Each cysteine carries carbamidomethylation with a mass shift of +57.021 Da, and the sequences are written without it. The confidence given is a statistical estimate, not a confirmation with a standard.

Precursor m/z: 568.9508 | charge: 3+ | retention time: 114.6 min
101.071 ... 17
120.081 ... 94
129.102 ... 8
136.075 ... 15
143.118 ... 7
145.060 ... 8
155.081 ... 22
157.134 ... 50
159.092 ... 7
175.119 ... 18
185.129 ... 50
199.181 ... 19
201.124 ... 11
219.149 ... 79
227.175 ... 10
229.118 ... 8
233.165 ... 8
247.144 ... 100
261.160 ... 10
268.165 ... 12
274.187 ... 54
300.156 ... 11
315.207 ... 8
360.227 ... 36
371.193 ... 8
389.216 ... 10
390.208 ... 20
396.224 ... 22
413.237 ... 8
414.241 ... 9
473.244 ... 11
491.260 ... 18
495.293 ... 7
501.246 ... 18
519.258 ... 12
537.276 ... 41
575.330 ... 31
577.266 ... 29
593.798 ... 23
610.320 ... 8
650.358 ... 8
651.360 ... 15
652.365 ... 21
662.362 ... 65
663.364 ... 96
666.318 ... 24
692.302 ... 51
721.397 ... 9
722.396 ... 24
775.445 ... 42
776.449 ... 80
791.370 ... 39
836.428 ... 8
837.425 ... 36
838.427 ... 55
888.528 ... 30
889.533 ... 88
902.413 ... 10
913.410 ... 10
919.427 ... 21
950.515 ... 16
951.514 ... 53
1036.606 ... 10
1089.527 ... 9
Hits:
1. GSGFGIPGIQVDGMDVR - 99%
Mods: none; Formula: C73H117N21O24S; Mass error: +0.3 ppm; Intensity explained: 26%; Backbone bonds with an ion: 9 of 16; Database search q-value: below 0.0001
Peak labels: [(101.071, "imm Q"), (120.081, "imm F"), (145.060, "b2"), (175.119, "y1"), (268.165, "internal GIP"), (274.187, "y2"), (389.216, "y3"), (396.224, "internal PGIQ"), (491.260, "a6"), (495.293, "internal PGIQV"), (501.246, "b6-H2O"), (519.258, "b6"), (593.798, "y11++"), (610.320, "internal PGIQVD"), (692.302, "y6"), (791.370, "y7"), (902.413, "y8-NH3"), (919.427, "y8"), (1089.527, "y10")]
Likely co-fragmented peptide: VFLISPFVGR (2+), giving b2 247.144, b3 360.227, y5 575.330, y6 662.362, y7 775.445, y8 888.528

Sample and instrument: The digesting enzyme was trypsin. Acquisition: HCD on Orbitrap Exploris 480.